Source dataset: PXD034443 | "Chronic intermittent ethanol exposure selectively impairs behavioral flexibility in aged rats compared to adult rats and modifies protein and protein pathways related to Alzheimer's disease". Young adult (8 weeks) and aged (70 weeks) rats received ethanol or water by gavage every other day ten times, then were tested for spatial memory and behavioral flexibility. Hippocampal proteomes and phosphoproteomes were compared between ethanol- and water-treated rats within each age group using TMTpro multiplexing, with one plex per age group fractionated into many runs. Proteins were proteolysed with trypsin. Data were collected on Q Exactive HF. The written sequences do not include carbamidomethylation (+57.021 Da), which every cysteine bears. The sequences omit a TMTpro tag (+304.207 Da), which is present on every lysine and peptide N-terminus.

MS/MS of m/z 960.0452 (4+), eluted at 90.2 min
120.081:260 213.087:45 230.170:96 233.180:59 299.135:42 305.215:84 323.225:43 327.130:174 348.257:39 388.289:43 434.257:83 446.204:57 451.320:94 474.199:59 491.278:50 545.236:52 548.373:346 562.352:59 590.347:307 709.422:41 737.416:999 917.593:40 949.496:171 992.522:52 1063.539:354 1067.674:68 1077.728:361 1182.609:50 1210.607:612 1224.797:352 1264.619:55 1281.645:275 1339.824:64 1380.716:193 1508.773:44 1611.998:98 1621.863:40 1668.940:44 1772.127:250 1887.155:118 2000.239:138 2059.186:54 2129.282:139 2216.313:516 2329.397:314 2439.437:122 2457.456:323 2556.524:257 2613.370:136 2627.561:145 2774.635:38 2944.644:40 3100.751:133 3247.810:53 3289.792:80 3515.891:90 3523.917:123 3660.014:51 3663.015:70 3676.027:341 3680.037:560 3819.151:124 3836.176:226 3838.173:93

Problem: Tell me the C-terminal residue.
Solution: K, lysine.

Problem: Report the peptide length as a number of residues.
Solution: 23 residues.

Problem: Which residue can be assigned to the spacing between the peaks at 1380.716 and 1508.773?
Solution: The two peaks differ by 128.057; this matches glutamine (Q), residue mass 128.059.

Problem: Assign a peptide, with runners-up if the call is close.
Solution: EGVFPDNFAVQISELDKDFPKPK 0.99

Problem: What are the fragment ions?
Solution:
- imm(F), 120.08
- int PD, 213.09
- cleaved tag, 305.22
- int PDN, 327.13
- b1, 434.26
- y1, 451.32
- int FPDN, 474.20
- b2, 491.28
- int PDNFA, 545.24
- y2, 548.37
- a3, 562.35
- b3, 590.35
- a4, 709.42
- b4, 737.42
- b6, 949.50
- b7, 1063.54
- y4, 1077.73
- a8, 1182.61
- b8, 1210.61
- y5, 1224.80
- b9-NH3, 1264.62
- b9, 1281.65
- y6, 1339.82
- b10, 1380.72
- b11, 1508.77
- b12, 1621.86
- y7, 1772.13
- y8, 1887.16
- y9, 2000.24
- y10, 2129.28
- y11, 2216.31
- y12, 2329.40
- y13-H2O, 2439.44
- y13, 2457.46
- y14, 2556.52
- b18, 2613.37
- y15, 2627.56
- y16, 2774.64
- y19, 3100.75
- y20, 3247.81
- b21, 3289.79

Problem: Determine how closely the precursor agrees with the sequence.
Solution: Error in ppm: +0.3 (calculated m/z 960.0449).

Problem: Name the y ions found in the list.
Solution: y1, y2, y4, y5, y6, y7, y8, y9, y10, y11, y12, y13, y14, y15, y16, y19 and y20.

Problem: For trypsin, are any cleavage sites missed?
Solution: After K17; 1 in total.